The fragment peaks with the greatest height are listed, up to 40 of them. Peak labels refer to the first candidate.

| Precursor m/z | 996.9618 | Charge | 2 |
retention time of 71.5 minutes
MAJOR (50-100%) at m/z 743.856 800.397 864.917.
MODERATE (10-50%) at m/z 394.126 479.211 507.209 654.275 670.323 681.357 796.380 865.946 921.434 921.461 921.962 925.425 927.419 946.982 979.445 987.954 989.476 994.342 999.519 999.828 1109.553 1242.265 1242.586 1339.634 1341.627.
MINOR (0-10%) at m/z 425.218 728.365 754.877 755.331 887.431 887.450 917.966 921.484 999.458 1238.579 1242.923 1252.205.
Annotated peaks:
* 681.36 = y5
* 796.38 = y6 +D
* 925.43 = y7 +E
* 1109.55 = y9 +LA
* 1238.58 = y10 +E
* 1339.63 = y11 +T
* 670.32 = y11²⁺
* 743.86 = y12²⁺ +F
* 800.40 = y13²⁺ +L
* 864.92 = y14²⁺ +E
* 921.46 = y15²⁺ +L
* 394.13 = b3 +C[+47.9847]LE
* 507.21 = b4 +L
* 654.28 = b5 +F
* 755.33 = b6 +T
* 979.45 = b8-H2O
* 987.95 = precursor-H2O²⁺
* 921.96 = y15²⁺ isotope
Peptide call: C[+47.9847]LELFTELAEDKENYK - 0.90
PTMs: trioxidation on C1; Monoisotopic mass: 1991.9034 Da; Cleavages seen: 10 of 15; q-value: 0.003; Protein's organism: Homo sapiens

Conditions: The sample was obtained from Homo sapiens. Experimental condition: material: esophagogastric junction tissue. The digesting enzyme was trypsin. Acquired on autoflex.